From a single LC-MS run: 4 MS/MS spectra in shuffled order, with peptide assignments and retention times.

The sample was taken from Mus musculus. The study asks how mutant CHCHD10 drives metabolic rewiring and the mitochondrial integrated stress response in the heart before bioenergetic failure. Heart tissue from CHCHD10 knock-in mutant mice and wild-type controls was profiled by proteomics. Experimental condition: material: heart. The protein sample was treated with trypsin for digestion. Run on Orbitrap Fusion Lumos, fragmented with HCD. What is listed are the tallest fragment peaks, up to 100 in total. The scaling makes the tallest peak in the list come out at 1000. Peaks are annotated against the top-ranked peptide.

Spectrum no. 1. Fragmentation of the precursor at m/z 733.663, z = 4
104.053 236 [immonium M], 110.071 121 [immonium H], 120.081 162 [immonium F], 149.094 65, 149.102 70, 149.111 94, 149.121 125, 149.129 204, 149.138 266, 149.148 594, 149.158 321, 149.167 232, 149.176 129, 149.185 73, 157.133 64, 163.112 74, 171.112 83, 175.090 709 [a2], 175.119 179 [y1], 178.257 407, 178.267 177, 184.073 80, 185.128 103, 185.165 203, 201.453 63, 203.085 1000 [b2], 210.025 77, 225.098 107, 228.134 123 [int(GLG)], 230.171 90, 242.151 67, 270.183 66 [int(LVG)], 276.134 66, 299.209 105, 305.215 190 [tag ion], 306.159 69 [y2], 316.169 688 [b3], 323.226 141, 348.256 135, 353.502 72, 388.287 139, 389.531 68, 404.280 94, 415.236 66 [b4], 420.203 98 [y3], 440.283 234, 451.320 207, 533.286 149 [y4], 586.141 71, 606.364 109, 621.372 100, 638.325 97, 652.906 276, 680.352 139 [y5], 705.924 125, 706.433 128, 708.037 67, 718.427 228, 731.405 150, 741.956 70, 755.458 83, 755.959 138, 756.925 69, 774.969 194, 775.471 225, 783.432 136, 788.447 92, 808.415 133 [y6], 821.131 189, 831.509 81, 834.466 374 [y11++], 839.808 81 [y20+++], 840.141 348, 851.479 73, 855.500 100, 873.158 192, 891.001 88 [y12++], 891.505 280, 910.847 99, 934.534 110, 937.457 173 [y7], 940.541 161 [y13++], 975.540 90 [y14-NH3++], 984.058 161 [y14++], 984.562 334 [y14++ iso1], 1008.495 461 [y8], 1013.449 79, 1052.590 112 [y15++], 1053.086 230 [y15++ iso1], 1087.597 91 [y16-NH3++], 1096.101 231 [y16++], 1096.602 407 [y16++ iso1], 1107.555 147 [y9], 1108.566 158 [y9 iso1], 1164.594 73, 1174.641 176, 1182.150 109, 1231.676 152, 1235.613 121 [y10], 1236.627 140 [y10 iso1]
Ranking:
* MALVGLGVSHSVLK[TMTpro]QVAEQFLNMR (0.99)
Recorded at 115.5 min

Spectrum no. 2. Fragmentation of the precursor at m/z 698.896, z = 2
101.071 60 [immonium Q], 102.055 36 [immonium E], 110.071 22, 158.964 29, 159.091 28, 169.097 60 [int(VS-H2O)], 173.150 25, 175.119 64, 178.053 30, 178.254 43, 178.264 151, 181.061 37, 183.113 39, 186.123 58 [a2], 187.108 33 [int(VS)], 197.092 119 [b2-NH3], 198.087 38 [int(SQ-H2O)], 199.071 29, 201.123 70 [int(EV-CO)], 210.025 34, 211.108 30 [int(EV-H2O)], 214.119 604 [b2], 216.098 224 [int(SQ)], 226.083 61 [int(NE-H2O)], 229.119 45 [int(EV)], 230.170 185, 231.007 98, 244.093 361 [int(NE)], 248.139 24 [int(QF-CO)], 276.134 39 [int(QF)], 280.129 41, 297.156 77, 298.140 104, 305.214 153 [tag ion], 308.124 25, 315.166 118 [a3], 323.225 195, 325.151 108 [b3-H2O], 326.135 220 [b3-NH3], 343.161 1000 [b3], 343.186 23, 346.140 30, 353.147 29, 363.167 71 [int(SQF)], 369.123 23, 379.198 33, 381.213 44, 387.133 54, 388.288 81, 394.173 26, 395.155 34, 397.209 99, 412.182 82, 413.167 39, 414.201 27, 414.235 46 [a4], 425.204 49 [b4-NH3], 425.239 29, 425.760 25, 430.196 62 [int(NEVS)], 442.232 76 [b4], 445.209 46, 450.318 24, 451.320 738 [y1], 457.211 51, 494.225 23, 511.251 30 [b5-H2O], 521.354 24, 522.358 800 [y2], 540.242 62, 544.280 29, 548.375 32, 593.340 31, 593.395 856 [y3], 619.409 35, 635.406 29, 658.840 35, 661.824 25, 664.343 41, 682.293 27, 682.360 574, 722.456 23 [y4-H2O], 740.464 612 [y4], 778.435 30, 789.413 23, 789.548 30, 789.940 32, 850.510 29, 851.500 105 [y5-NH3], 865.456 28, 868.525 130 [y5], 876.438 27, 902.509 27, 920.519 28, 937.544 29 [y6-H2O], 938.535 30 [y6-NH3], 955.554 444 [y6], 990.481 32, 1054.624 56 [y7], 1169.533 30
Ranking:
* VNEVSQFAAK[TMTpro] (0.99)
Recorded at 36.0 min

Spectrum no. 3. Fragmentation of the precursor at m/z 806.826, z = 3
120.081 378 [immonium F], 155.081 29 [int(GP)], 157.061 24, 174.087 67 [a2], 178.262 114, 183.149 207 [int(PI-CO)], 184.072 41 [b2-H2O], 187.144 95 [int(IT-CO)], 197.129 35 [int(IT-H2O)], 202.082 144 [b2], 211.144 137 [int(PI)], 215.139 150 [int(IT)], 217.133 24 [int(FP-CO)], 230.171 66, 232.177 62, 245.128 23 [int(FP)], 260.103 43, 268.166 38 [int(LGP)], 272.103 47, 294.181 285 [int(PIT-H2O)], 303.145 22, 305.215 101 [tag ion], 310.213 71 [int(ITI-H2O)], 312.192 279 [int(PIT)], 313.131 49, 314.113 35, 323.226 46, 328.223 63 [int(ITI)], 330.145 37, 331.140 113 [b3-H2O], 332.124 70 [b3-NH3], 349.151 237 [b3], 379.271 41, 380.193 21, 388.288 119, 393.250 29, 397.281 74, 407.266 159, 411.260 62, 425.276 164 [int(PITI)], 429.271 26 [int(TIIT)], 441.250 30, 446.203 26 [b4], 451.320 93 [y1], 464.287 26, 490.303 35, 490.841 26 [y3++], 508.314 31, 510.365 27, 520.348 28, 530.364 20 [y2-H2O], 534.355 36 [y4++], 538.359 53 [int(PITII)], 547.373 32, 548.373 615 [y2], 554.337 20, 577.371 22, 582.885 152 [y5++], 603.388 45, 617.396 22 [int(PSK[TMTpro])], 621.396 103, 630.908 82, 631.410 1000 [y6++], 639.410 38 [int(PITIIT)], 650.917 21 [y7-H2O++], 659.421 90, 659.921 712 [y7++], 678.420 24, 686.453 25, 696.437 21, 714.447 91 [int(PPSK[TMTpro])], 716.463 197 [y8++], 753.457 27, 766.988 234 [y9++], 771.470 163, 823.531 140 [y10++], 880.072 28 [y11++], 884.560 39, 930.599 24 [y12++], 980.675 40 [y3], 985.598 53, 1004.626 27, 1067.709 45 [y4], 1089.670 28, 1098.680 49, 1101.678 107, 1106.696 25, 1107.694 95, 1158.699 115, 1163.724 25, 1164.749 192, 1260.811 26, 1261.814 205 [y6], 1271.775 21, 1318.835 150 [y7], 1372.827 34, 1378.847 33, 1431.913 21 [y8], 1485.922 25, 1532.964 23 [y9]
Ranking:
* NSFPITIITLGPPSK[TMTpro]PK[TMTpro] (0.99)
Recorded at 83.2 min

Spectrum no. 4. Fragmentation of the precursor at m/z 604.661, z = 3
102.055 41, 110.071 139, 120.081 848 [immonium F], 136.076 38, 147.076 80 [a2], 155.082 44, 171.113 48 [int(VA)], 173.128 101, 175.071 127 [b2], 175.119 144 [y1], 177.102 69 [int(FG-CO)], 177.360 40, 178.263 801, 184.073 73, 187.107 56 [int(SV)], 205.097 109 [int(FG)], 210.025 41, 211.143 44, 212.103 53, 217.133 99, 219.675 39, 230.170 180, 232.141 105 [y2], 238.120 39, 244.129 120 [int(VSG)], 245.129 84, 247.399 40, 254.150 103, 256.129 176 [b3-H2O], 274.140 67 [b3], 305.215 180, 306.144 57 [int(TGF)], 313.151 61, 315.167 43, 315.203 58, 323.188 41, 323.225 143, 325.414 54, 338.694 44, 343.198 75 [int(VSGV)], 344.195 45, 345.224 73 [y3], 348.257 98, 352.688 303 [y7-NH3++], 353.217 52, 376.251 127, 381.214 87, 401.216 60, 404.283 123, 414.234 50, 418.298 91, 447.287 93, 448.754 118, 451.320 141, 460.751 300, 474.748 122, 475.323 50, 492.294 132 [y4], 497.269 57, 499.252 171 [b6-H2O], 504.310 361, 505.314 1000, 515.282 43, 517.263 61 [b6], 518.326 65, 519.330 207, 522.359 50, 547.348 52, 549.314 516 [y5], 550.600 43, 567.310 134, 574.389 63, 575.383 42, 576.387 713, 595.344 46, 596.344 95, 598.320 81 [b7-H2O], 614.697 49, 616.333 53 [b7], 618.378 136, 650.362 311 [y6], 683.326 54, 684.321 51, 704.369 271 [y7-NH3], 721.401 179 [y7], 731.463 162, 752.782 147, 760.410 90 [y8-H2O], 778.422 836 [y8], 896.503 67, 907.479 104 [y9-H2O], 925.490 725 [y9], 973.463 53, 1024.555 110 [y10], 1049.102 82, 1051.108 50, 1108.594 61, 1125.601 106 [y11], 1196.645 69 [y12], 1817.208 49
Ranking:
* SSVSGVVATVFGATGFLGR (0.99)
Recorded at 108.1 min